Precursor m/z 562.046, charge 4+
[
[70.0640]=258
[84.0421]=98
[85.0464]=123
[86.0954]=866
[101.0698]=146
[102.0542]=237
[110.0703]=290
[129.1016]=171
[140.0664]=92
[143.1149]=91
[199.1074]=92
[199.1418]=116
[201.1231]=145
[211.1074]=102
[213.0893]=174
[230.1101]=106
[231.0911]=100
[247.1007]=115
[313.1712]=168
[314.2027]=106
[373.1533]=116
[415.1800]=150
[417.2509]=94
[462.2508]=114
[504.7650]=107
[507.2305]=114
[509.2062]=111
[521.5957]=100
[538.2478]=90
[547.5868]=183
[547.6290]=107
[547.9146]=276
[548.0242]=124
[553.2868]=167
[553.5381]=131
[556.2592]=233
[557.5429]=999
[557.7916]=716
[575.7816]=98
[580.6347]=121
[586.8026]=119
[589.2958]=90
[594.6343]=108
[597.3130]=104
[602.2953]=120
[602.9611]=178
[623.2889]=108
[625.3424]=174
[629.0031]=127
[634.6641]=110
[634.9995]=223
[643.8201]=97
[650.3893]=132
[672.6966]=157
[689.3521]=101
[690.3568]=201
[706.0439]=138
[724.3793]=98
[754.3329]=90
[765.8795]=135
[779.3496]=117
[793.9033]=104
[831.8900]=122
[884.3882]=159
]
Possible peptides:
* ETINHLLEKEDGIQHAEIR: probable, 90%
Modifications: none
Theoretical neutral mass: 2244.1499 Da
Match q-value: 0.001
Source protein: succinate dehydrogenase (sdhA, I3R8D5)
Position in protein: 468-486
Organism: Haloferax mediterranei
Order not shown by the fragments: T2-I3, N4-D11, I13-Q14, H15-A16, E17-R19
Peak labels: 557.54 precursor-H2O++++ | 86.10 imm L/I | 557.79 precursor-NH3++++ | 110.07 imm H | 102.05 a1 | 635.00 y16+++ isotope | 690.36 b12++ | 213.09 b2-H2O | 625.34 y5 | 313.17 y5++ | 415.18 internal EDGI | 101.07 imm Q | 706.04 y18+++ | 462.25 y8++ | 634.66 y16+++ | 575.78 y10-NH3++ | 417.25 y3

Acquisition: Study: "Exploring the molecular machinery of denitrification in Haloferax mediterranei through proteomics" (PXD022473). The analysed material came from Haloferax mediterranei ATCC 33500. Conditions of this sample: strain: R-4 (ATCC 33500); material: membrane fraction (detergent micelles); genotype: wild type; treatment: anaerobic with 50 mM nitrate (denitrifying); time: 6 days anaerobic incubation; medium: 20% salt water with 0.5% yeast extract; extract: Triton X-100 solubilised membrane proteins; method: reversed-phase peptide LC, positive ESI QTOF, Auto MS/MS. The protein sample was treated with trypsin for digestion. The technique used to fragment the peptides was CID.